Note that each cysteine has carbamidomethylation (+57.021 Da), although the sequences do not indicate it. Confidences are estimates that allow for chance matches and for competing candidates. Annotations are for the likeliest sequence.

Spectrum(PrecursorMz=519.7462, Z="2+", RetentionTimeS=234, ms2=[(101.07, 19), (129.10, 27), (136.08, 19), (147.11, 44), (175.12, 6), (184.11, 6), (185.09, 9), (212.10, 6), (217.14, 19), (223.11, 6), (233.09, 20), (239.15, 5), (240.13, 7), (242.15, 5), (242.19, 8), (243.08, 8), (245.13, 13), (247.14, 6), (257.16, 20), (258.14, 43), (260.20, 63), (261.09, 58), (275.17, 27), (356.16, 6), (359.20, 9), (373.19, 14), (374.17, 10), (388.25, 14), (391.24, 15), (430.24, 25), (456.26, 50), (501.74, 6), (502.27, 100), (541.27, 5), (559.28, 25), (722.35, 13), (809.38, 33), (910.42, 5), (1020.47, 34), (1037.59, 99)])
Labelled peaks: 809.38: y7, 559.28: y5, 430.24: y4, 101.07: a1, 136.08: imm(Y), 722.35: y6, 359.20: y3, 212.10: b2-H2O, 175.12: y1, 910.42: y8, 541.27: y5-H2O
Peptide matches:
#1 QTSYEASPR	99%
Formula: C43H67N13O17
Calculated monoisotopic mass: 1037.4778 Da
Bonds covered: 7 of 8
Measured neutral mass: 1037.478 Da
Order taken from the database: S7-P8

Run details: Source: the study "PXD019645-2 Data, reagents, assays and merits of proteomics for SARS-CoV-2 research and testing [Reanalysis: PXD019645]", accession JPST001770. The digesting enzyme was trypsin. Acquisition was done on Orbitrap Fusion Lumos.